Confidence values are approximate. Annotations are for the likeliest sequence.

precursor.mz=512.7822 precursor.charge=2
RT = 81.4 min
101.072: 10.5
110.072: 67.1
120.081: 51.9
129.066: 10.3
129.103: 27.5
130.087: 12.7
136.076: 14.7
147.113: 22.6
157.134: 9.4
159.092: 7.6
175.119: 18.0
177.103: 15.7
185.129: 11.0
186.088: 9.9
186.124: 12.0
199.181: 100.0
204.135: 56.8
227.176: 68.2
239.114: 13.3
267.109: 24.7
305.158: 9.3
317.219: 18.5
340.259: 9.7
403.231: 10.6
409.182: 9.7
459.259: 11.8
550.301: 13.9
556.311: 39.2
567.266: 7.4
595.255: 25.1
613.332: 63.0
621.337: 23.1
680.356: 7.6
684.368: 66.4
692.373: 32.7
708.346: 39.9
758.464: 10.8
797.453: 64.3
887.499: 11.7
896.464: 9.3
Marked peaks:
- y1, 147.113
- y2, 204.135
- y3, 317.219
- y7, 758.464
- y8, 887.499
- b2, 267.109
- b4, 409.182
- b6, 708.346
- y1-H2O, 129.103
- y1-NH3, 130.087
- y2-H2O, 186.124
- a2, 239.114
- a6, 680.356
- immonium H, 110.072
- immonium W, 159.092
Match: HEAAWLIGK
Confidence: 99%
Lower-ranked matches: none
Mods: none | Chemical formula: C48H73N13O12 | Precursor error: -0.3 ppm | Backbone bonds with an ion: 6 of 8 | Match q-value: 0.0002 | Residues whose order the peaks leave open: W5-L6

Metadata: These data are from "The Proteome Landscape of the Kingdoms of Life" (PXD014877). The sample: organism: Gallus gallus; fraction: high-pH fraction 7. Proteins were proteolysed with trypsin. Instrument = Q Exactive; fragmentation = HCD.